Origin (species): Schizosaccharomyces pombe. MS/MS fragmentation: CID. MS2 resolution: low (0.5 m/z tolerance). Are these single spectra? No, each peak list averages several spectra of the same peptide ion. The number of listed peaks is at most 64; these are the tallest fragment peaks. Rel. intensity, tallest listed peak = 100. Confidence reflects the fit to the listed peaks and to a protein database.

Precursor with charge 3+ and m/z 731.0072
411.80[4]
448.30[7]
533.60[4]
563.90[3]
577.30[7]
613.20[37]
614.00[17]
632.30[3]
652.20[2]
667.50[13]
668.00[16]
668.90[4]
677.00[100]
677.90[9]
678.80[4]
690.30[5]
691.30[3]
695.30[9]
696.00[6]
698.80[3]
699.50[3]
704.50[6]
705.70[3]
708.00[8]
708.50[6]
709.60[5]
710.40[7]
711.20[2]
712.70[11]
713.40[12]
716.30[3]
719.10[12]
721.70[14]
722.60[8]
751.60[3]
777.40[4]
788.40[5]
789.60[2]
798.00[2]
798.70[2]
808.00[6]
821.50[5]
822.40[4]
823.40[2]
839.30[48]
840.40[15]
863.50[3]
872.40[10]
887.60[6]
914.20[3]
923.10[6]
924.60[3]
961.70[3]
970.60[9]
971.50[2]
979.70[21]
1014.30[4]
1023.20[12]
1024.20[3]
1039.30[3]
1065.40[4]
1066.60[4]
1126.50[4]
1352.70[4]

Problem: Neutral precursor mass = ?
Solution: Taking the proton mass 1.00728 off the m/z and then multiplying by 3 gives 2190.000 Da.

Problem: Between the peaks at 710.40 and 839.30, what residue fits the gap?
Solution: Measured gap 128.90 versus residue mass 129.04: a match to glutamate (E).

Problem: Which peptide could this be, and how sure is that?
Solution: AHGETTLEPESDM[Oxidation]SLETLSK
How sure: secure, 99%

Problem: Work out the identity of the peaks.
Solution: 677.00 y12++, 839.30 b8, 979.70 b18++, 668.00 y12-H2O++, 840.40 b8 iso1, 1023.20 b19++, 872.40 b16++, 970.60 b18-H2O++, 710.40 b7, 577.30 y5, 448.30 y4, 808.00 b15++, 923.10 b17++, 690.30 y6, 777.40 y7, 1065.40 b10, 1352.70 y12, 1126.50 y10, 924.60 y8, 563.90 y10++, 691.30 y6 iso1, 798.00 y14++

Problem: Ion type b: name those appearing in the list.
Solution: b7, b8, b10, b15, b16, b17, b18 and b19.

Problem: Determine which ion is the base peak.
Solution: That's y12++ at m/z 677.00, in other words the last 12 residues (PESDMSLETLSK), charge 2+.

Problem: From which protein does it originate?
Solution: Protein phosphatase methylesterase 1 (ppe1, Q9P7D2), residues 109 to 128.